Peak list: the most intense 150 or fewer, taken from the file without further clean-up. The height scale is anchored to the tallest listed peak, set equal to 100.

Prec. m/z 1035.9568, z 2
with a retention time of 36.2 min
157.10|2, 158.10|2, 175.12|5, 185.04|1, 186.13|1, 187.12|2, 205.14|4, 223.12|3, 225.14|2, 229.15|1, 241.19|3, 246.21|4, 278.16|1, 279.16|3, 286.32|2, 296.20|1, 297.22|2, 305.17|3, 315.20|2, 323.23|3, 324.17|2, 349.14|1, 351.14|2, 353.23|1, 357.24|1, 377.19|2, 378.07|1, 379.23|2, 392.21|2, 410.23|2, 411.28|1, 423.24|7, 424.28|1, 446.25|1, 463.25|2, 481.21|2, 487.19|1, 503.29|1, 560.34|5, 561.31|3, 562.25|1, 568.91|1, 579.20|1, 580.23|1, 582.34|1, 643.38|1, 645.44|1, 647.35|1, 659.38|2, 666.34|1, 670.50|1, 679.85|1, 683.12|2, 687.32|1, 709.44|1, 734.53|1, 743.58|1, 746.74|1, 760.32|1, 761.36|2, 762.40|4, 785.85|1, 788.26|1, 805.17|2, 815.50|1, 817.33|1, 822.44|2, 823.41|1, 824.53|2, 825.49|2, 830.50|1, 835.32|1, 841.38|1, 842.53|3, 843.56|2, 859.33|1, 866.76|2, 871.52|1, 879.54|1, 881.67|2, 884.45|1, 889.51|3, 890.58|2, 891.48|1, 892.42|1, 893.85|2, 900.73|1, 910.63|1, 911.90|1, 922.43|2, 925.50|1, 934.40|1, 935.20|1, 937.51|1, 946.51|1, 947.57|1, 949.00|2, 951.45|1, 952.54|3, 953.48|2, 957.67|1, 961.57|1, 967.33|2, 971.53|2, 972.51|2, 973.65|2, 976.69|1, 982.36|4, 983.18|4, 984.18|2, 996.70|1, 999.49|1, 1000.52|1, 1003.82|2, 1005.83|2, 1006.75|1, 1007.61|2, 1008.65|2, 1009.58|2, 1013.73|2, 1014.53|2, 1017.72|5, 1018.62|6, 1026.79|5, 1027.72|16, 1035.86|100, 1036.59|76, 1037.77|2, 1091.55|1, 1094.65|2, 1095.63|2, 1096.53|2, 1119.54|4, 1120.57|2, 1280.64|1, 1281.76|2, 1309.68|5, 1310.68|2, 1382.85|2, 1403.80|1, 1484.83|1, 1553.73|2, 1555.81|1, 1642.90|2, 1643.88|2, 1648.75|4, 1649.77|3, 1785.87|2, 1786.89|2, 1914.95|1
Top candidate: REPYSEPMEHYNDTFR
Estimated confidence: highly likely
Modified residues: none | Calculated mass: 2069.8901 Da | Precursor error: +4.3 ppm | Share of listed intensity explained: 15% | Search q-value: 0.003 | Source protein: Fe2OG dioxygenase domain-containing protein (Tb11.01.2740, Q383I2) | Neutral mass: 2069.899 Da | Residues whose order the peaks leave open: P3-E6, M8-E9, Y11-D13, T14-F15
Peak identities: y1 175.12; y3 423.24; y6 815.50; y7 952.54; y10 1309.68; y14 1785.87; y15 1914.95; b2 286.32; b6 762.40; b7 859.33; b9 1119.54; b9^2 560.34; b13 1648.75; y1-H2O 157.10; y1-NH3 158.10; y2-NH3 305.17; y7-H2O 934.40; y14-H2O^2 884.45; b7-H2O 841.38; b8-H2O 972.51; a6 734.53; a9 1091.55; y3 M+1 424.28; y7 M+1 953.48; b9 M+1 1120.57; y10 M+1 1310.68; b13 M+1 1649.77; y14 M+1 1786.89

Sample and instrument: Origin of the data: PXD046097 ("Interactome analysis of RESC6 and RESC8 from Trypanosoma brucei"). The sample is from Trypanosoma brucei. Sample details: strain: procyclic form 29-13; material: mitochondrial extract; extract: streptavidin pulldown of biotinylated proteins; genotype: RESC8-TurboID, RESC14 RNAi. Proteins were cut into peptides with trypsin. Fragmentation was carried out by HCD, with Orbitrap Fusion Lumos as the instrument. Fragments were measured at unit resolution, so match them within 0.5 m/z.